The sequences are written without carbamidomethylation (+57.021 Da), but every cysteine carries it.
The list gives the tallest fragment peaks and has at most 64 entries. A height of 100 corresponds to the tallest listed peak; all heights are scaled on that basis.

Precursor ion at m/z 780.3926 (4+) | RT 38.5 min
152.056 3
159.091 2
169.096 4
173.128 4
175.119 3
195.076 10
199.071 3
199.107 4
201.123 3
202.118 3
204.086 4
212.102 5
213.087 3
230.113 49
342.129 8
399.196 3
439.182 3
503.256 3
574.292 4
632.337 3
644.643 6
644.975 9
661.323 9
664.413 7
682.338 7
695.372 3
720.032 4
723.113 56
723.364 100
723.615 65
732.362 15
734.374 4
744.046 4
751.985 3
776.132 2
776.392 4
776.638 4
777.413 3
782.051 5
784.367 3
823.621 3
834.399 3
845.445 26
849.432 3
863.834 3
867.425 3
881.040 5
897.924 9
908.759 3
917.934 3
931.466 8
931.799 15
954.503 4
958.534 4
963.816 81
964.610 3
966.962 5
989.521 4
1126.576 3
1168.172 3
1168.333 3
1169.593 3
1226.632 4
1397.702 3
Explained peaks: {"y1 +R": 175.119, "y5": 503.256, "y6 +A": 574.292, "y7 +S": 661.323, "y8 +A": 732.362, "y9 +L": 845.445, "y10 +I": 958.534, "y18^2": 989.521, "y21^2 +SCI": 1169.593, "y25^3": 931.466, "y26^3 +P": 963.816, "y26^4": 723.113, "b2 +TQ": 230.113, "y4-NH3": 399.196, "b2-H2O": 212.102, "b2-NH3": 213.087, "a2": 202.118, "p-NH3^4": 776.132, "internal PED": 342.129, "internal PPED": 439.182, "immonium W": 159.091, "y26^4 isotope": 723.364, "y26^4 2nd isotope": 723.615, "y25^3 isotope": 931.799}
What it could be:
* TQPPEDISCIAWNRQVQHILASASPSGR (probable, 90%)
Elemental formula: C133H212N42O43S
Theoretical neutral mass: 3117.5414 Da
Cleavages seen: 11 of 27
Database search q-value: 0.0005
Measured neutral mass: 3117.541 Da

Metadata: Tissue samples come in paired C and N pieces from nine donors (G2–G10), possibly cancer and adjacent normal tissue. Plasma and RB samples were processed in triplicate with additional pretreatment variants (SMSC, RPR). Digest: trypsin. Fragmentation technique: HCD.